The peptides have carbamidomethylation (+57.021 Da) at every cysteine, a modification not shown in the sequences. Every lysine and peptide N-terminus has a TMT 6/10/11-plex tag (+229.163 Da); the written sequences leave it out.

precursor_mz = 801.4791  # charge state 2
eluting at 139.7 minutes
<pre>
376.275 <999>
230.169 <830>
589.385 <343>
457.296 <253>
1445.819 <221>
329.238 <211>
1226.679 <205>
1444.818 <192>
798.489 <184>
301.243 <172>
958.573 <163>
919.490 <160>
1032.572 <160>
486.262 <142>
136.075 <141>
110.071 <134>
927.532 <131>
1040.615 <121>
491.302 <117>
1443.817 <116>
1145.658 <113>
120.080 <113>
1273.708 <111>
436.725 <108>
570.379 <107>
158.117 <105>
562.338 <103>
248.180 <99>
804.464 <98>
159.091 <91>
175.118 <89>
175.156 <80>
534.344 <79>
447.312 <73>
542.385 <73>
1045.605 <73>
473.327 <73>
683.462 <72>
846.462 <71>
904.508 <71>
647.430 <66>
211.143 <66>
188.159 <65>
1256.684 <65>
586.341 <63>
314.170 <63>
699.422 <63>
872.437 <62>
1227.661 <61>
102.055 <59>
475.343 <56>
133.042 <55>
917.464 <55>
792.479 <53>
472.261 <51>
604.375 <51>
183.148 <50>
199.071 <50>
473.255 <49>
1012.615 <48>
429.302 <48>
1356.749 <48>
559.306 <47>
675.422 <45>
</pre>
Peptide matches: {"VQILDELADK": "almost certain"}
Molecular formula: C66[13C]8H126N14[15N]2O22 | Theoretical neutral mass: 1600.9442 Da | Protein: Endophilin-A2 (SH3GL1, A0ABI8AR65) | Residues: 230-239 | Measured neutral mass: 1600.944 Da | Specificity: one end was not made by the enzyme
Annotated peaks: y1 376.275 | y2 491.302 | y3 562.338 | y4 675.422 | y5 804.464 | y6 919.490 | y7 1032.572 | y8 1145.658 | y9 1273.708 | b1 329.238 | b2 457.296 | b3 570.379 | b4 683.462 | b5 798.489 | b6 927.532 | b7 1040.615 | b9 1226.679 | y9-17 1256.684 | a1 301.243 | a2 429.302 | a3 542.385 | a7 1012.615 | prec-18^2 792.479 | internal ELA 314.170 | immonium E 102.055 | tag ion 230.169

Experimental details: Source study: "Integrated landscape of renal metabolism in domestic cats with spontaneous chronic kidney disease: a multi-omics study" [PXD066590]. Biological source: Felis catus. Protein cleavage by trypsin. Instrument | Orbitrap Fusion Lumos.